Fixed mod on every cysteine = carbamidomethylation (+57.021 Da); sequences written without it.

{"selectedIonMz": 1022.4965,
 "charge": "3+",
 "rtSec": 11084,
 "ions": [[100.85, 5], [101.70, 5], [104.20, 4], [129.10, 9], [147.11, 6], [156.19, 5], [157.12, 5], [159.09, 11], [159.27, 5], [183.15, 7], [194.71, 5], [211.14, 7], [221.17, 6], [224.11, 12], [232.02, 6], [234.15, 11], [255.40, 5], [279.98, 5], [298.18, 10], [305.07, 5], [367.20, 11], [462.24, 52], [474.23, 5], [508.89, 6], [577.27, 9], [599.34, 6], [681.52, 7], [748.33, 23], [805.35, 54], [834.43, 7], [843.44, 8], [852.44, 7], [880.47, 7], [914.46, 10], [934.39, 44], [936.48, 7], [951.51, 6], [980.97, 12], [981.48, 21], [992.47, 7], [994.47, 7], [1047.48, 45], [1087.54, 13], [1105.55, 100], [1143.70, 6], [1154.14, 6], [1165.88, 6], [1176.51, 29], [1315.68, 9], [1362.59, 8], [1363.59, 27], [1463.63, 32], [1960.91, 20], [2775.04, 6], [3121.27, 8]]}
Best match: KIGEDFSNTIPISSLTWELEGGNDPMSK - 0.99
Modified residues: none
Theoretical neutral mass: 3064.4699 Da
Matched intensity: 74%
Cleavages seen: 14 of 27
Protein match: Nucleolar protein 8 (NOL8, Q76FK4)
Protein's organism: Homo sapiens
Residues the ladder does not order: K1-T9, P11-I12, S13-L15, G22-N23, P25-M26
Peak identities:
b(10)	1105.55
y(8)	805.35
y(4)	462.24
y(10)	1047.48
y(9)	934.39
y(13)	1463.63
y(11)	1176.51
y(7)	748.33
y(18)(2+) M+1	981.48
y(18)	1960.91
b(10)-H2O	1087.54
y(18)(2+)	980.97
immonium W	159.09
y(2)	234.15
internal PIS	298.18
y(5)	577.27
y(1)-H2O	129.10
b(12)	1315.68
b(16)-H2O(2+)	843.44
y(12)	1362.59
internal IP-CO	183.15
b(9)	992.47
internal IP	211.14
b(17)-H2O(2+)	936.48
b(16)(2+)	852.44
internal PISSLT	599.34
y(1)	147.11

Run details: Sample: Homo sapiens. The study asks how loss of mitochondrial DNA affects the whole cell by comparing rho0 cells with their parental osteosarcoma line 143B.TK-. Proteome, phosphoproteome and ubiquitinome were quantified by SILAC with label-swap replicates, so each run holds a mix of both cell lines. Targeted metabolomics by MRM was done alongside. Enzymatic digestion was performed using trypsin. These are HCD spectra.